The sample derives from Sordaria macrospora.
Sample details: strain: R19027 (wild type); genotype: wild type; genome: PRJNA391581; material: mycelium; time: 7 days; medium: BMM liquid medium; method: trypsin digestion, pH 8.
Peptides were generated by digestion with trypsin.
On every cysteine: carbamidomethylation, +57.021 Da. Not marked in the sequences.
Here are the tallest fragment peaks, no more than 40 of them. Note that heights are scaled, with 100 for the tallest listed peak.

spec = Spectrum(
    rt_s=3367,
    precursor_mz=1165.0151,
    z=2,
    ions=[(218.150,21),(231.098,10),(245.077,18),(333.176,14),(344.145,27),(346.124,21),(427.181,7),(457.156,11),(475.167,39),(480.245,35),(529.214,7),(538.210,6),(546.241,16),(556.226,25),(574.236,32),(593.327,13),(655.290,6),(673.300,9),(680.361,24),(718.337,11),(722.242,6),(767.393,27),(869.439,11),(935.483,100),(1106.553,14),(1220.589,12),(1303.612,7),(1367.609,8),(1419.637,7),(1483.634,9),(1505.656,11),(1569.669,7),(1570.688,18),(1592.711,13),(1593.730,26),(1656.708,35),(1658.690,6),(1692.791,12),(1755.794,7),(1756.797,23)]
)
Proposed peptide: TEDEVVSSDM(ox)NGNPASSIFDAK
Certainty: secure
Modifications: oxidation on M10; Calculated monoisotopic mass: 2328.0064 Da; Cleavages seen: 14 of 21; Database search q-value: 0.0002; Taxon: Sordaria macrospora; Observed mass: 2328.016 Da; Cleavage: one end was not made by the enzyme
Peak identities:
y2	218.150
b2	231.098
int ED	245.077
y3	333.176
int DEV	344.145
b3	346.124
b4-H2O	457.156
b4	475.167
y4	480.245
a5	546.241
b5-H2O	556.226
b5	574.236
y5	593.327
b6-H2O	655.290
b6	673.300
y6	680.361
y7	767.393
y9	935.483
y11	1106.553
y12	1220.589
y16-CH4SO	1592.711
y16	1656.708
y17	1755.794